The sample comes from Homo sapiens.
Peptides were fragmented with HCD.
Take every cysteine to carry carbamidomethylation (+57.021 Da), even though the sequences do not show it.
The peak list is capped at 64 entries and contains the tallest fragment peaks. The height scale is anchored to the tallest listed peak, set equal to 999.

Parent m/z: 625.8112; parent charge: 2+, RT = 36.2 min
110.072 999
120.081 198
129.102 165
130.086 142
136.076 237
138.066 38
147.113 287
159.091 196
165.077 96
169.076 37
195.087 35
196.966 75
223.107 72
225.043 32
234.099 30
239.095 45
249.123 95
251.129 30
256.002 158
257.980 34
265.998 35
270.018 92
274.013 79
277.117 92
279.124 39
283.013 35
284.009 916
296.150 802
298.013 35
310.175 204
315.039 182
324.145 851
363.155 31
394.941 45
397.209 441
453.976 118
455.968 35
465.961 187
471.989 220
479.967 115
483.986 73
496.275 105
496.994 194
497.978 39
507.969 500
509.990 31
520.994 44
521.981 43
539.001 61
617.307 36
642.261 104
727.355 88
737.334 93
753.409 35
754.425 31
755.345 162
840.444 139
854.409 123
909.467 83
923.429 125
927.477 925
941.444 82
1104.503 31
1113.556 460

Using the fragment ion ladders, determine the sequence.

The precursor m/z of 625.8112 at charge 2+ translates to a neutral mass of 1249.608 Da.

y series, read from the C-terminus, starting from water plus a proton (19.018):
y1 147.113: +128.095 = K
y2 310.175: +163.062 = Y
y3 397.209: +87.034 = S
y4 496.275: +99.066 = V
y(n) 753.409: +257.134 = a gap that may be A + W, or E + K, or R + T (this step gives no order)
y(n) 840.444: +87.035 = S
y(n) 927.477: +87.033 = S
y(n) 1113.556: +186.079 = W
End of the y ladder to MH+: 137.06 = H

b series, read from the N-terminus, starting from a proton (1.007):
b2 324.145: +323.138 = a gap that may be H + W (this step gives no order)
b(n) 642.261: +318.116 = unidentified residues
b(n) 755.345: +113.084 = L/I
b(n) 854.409: +99.064 = V
b(n) 941.444: +87.035 = S
b(n) 1104.503: +163.059 = Y
Subtract the last b ion from the whole peptide (MH+, less water): 128.10 = K

From b 642.261, y 753.409 and the neutral mass: 144.05 = a gap that may be G + S (this step gives no order)

Reading, N- to C-terminus: HWSS<gap 144.05>LVSYK (unresolved stretches are given as masses). Any L could be I.

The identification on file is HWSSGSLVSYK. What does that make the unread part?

144.05: GS, 144.053 by calculation
Calculated mass 1249.609 Da; observed 1249.608 Da.

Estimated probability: 99%
Assignments: 147.113: y1; 310.175: y2; 397.209: y3; 496.275: y4; 753.409: y7; 840.444: y8; 927.477: y9; 1113.556: y10; 324.145: b2; 642.261: b6; 755.345: b7; 854.409: b8; 941.444: b9; 1104.503: b10; 129.102: y1-18; 130.086: y1-17; 909.467: y9-18; 737.334: b7-18; 923.429: b9-18; 296.150: a2; 727.355: a7; 110.072: imm(H); 136.076: imm(Y); 159.091: imm(W)